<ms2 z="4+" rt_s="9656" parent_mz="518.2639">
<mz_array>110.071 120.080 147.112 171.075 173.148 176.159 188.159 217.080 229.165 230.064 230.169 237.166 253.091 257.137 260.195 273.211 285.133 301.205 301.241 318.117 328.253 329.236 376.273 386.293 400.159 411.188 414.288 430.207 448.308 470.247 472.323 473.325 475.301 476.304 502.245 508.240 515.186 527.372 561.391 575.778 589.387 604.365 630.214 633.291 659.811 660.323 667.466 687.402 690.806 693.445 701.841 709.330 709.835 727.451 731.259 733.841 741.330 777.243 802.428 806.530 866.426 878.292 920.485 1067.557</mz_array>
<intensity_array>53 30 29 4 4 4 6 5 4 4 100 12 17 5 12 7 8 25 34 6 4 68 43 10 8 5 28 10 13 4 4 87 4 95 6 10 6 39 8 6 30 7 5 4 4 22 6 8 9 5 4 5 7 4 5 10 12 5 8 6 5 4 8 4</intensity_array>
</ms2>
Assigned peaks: y1 = 376.273; y2 = 473.325; y2++ = 237.166; y3 = 604.365; y5 = 866.426; y6++ = 502.245; y7++ = 575.778; y8++ = 633.291; y9++ = 690.806; y10++ = 741.330; b1 = 329.236; b2 = 476.304; b3 = 589.387; b6 = 920.485; b7 = 1067.557; b9++ = 660.323; b10++ = 733.841; y4-CH4SO = 687.402; y5-CH4SO = 802.428; y6-CH4SO++ = 470.247; y10-CH4SO++ = 709.330; a1 = 301.241; a2 = 448.308; a3 = 561.391; TD internal = 217.080; HD internal = 253.091; FH-CO internal = 257.137; FH internal = 285.133; DFH internal = 400.159; DDFH internal = 515.186; immonium H = 110.071; immonium F = 120.080; tag ion = 230.169; y10-CH4SO++ isotope = 709.835
Hits:
1. (+229.16)-VFITDDFHDM(+15.99)MPK(+229.16) [0.98]
PTMs: a TMT 6/10/11-plex tag on the N-terminus, oxidation on M10 and a TMT 6/10/11-plex tag on K13
Elemental formula: C88[13C]8H146N18[15N]2O26S2
Monoisotopic mass: 2069.0368 Da
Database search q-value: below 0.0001
Order not shown by the fragments: none

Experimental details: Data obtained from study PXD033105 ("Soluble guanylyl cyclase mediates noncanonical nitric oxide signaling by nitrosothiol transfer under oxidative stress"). Organisms in this study: Mus musculus and Rattus norvegicus. The digestion used trypsin. The instrument used was Q Exactive HF.